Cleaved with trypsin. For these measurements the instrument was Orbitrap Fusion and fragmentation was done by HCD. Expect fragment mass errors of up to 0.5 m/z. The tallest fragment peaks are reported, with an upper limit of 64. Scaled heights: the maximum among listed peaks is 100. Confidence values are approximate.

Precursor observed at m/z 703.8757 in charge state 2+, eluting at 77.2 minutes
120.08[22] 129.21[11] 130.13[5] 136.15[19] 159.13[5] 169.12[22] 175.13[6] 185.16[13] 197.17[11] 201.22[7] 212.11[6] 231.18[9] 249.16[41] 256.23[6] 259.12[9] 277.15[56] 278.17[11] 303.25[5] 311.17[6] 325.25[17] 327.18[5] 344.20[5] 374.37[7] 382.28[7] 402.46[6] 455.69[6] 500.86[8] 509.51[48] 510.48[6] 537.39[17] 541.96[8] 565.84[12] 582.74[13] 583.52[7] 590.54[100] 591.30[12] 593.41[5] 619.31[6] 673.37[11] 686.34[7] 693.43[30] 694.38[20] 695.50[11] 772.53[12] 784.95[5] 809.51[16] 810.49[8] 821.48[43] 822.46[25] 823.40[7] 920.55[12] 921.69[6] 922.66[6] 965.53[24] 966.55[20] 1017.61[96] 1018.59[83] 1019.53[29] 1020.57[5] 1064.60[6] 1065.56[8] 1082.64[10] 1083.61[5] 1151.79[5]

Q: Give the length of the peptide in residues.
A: 13 amino acid residues.

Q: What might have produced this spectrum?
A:
- EFIPVQGVYAAGR - 99%

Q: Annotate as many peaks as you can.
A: 120.08 = imm(F), 136.15 = imm(Y), 175.13 = y1, 249.16 = a2, 259.12 = b2-H2O, 277.15 = b2, 303.25 = y3, 374.37 = y4, 509.51 = y10^2, 537.39 = y5, 565.84 = y11^2, 619.31 = y6-NH3, 686.34 = a6, 693.43 = y7, 821.48 = y8, 822.46 = y8 13C, 920.55 = y9, 921.69 = y9 13C, 1017.61 = y10

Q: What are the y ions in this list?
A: y1, y3, y4, y5, y7, y8, y9, y10 and y11.